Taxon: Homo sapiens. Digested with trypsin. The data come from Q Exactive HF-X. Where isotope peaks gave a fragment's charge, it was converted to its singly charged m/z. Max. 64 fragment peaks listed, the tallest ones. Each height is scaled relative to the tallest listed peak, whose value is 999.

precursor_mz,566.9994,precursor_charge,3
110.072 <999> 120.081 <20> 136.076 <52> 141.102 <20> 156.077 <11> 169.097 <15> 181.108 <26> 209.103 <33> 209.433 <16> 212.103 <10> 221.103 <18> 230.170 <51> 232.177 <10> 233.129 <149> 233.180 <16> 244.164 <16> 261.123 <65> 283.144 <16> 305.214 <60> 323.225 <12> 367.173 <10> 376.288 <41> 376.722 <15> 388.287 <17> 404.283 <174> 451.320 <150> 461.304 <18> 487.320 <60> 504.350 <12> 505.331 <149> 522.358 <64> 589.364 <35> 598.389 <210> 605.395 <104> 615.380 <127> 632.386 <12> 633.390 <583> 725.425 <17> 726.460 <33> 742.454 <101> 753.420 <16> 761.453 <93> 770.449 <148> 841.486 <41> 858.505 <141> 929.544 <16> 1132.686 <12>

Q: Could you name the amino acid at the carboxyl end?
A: It is lysine (K).

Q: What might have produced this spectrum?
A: [TMTpro]-VTQHAPYFK[TMTpro]
Probability correct: 0.99

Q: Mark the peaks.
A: 110.072 = Imm-H, 120.081 = Imm-F, 136.076 = Imm-Y, 141.102 = int AP-CO, 169.097 = int AP, 181.108 = int HA-CO, 209.103 = int HA, 233.129 = int PY-CO, 261.123 = int PY, 305.214 = whole tag, 367.173 = int TQH, 376.288 = a1, 376.722 = b4-H2O++, 404.283 = b1, 451.320 = y1, 487.320 = b2-H2O, 505.331 = b2, 598.389 = y2, 605.395 = a3, 615.380 = b3-H2O, 633.390 = b3, 742.454 = a4, 753.420 = b4-NH3, 761.453 = y3, 770.449 = b4, 841.486 = b5, 858.505 = y4, 929.544 = y5

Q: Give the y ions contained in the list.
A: y1, y2, y3, y4 and y5.

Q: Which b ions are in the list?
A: b1, b2, b3, b4 and b5.

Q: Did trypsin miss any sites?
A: No, none.